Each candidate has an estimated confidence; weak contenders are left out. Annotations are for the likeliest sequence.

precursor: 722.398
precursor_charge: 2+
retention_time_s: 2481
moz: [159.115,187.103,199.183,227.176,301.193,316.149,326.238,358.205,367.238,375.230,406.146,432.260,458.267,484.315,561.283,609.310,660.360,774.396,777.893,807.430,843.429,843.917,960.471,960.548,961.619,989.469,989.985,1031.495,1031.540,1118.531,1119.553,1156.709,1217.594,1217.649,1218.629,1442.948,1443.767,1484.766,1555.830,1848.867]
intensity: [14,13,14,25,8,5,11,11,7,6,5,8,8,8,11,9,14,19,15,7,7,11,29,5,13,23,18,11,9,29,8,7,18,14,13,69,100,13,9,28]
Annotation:
mz,ion
375.230,y(3)
561.283,y(5)
660.360,y(6)
774.396,y(7)
960.471,y(8)
1118.531,y(10)
1217.594,y(11)
609.310,y(11)++
227.176,b(2)
326.238,b(3)
484.315,b(5)
199.183,a(2)
Possible sequences:
  IIVSAWNVGELDK [secure]
Bonds covered: 7 of 12 | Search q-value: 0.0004 | Protein match: Thymidylate synthase (thyA, P0A886) | Location: 128-140 | Order not shown by the fragments: S4-A5, G9-E10, L11-K13

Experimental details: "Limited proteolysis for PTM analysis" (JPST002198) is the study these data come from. Cleaved with trypsin. Note that the instrument was TripleTOF 5600.